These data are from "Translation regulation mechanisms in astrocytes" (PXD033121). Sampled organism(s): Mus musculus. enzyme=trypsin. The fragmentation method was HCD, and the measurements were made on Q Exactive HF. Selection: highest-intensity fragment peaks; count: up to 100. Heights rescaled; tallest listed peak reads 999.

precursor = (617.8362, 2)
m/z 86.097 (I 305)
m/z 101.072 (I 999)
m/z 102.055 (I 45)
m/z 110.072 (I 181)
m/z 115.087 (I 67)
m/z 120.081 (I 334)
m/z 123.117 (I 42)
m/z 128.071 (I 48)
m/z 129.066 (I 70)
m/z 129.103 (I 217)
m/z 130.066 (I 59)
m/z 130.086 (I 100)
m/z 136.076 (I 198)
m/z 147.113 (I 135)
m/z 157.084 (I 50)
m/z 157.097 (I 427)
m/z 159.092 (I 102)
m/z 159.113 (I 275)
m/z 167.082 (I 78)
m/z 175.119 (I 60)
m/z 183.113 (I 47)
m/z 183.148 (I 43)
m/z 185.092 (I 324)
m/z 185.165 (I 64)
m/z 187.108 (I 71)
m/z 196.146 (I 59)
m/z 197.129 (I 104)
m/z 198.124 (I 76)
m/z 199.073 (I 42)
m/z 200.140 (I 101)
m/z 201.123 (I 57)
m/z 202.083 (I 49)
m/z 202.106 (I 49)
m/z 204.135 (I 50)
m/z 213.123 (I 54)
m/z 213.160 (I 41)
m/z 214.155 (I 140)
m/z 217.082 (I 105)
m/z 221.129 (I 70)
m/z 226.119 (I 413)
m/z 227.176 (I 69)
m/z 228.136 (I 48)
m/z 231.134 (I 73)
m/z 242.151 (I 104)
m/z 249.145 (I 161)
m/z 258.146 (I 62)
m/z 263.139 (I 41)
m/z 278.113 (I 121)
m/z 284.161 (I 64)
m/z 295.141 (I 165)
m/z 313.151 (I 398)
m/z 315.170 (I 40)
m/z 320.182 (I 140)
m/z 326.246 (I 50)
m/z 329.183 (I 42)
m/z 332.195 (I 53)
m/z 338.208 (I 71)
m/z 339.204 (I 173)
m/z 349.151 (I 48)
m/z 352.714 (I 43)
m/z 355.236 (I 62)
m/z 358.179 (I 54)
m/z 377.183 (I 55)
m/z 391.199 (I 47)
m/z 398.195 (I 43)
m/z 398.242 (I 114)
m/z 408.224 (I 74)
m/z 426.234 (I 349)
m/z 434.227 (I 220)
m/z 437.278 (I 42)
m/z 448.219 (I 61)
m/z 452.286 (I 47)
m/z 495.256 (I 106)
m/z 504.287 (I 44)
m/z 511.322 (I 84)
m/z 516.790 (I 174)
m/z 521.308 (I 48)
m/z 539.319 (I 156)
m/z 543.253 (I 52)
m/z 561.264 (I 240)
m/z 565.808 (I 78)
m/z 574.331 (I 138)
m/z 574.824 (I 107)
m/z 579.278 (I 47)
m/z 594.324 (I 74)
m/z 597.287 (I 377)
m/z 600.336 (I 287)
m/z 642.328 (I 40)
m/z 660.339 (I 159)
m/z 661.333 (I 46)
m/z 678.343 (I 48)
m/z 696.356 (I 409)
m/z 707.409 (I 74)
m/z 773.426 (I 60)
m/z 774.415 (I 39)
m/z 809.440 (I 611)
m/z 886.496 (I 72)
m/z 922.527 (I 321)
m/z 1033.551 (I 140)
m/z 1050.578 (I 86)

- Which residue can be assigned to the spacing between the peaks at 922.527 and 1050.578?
  A gap of 128.051 fits glutamine (Q), residue mass 128.059.

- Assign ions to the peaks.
  86.097 immonium L/I
101.072 immonium Q
102.055 y1-H2O
136.076 immonium Y
157.097 a2
167.082 b2-H2O
185.092 b2
185.165 int LV-CO
198.124 int PQ-CO
200.140 int AK
213.160 int LV
214.155 int QL-CO
226.119 int PQ
227.176 int LL
231.134 y2-NH3
242.151 int QL
263.139 int VY
295.141 b3-H2O
313.151 b3
326.246 int LLV
339.204 int PQL
355.236 int QLL
398.242 a4
408.224 b4-H2O
426.234 b4
434.227 y4
452.286 int PQLL
511.322 a5
516.790 y9-H2O++
521.308 b5-H2O
539.319 b5
565.808 y10-NH3++
579.278 y5-H2O
597.287 y5
678.343 y6-H2O
696.356 y6
809.440 y7
922.527 y8
1033.551 y9-NH3
1050.578 y9

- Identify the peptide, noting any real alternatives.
  SPQLLVYDAKT
Est. probability: 0.99

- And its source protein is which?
  Ig kappa chain V-V region MOPC 149 (P01636), residues 43 to 53.

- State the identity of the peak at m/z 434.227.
  The signal at m/z 434.227 is annotated y4: the last 4 residues (DAKT), charge 1+.

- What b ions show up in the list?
  b2, b3, b4 and b5.